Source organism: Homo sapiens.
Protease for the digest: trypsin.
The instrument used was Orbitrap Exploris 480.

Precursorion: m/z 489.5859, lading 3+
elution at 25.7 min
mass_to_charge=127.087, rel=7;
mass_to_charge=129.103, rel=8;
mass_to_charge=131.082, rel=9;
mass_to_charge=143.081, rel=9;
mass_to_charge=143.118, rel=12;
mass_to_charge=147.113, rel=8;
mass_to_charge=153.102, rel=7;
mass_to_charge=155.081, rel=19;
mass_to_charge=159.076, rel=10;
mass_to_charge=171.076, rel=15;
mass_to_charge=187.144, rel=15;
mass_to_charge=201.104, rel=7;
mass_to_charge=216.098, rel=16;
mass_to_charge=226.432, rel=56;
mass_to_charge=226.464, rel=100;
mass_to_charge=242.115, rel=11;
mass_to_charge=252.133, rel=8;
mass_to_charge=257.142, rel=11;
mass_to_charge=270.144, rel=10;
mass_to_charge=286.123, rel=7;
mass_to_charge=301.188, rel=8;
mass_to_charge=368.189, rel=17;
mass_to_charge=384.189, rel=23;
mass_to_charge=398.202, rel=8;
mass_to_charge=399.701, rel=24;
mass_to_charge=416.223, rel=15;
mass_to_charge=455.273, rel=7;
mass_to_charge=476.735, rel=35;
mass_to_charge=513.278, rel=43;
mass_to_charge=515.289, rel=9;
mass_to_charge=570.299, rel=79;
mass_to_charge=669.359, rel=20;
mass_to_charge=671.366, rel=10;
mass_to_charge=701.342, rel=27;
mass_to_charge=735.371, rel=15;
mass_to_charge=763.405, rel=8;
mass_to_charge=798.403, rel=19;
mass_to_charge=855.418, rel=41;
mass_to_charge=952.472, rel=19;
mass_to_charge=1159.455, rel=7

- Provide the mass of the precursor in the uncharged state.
  Evaluating 3 × (m/z − 1.00728) gives 1465.736 Da.

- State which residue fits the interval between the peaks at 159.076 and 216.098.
  The gap is 57.022, which matches glycine (G), residue mass 57.021.

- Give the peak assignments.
  internal PG-CO 127.087
a2 131.082
internal PG 155.081
b2 159.076
b3 216.098
internal GPS 242.115
internal PGP 252.133
y5^2+ 257.142
internal GPM 286.123
b5-H2O 398.202
y8^2+ 399.701
y4 416.223
y10^2+ 476.735
y5 513.278
b6 515.289
y6 570.299
b8 669.359
y7 701.342
y8 798.403
y9 855.418
y10 952.472

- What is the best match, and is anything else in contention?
  TGGISVPGPMGPSGPR
Assignment confidence: confident

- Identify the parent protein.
  Collagen alpha-1(I) chain (COL1A1, P02452), residues 172 to 187.

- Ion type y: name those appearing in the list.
  y4, y5, y6, y7, y8, y9 and y10.

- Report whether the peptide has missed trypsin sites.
  Zero.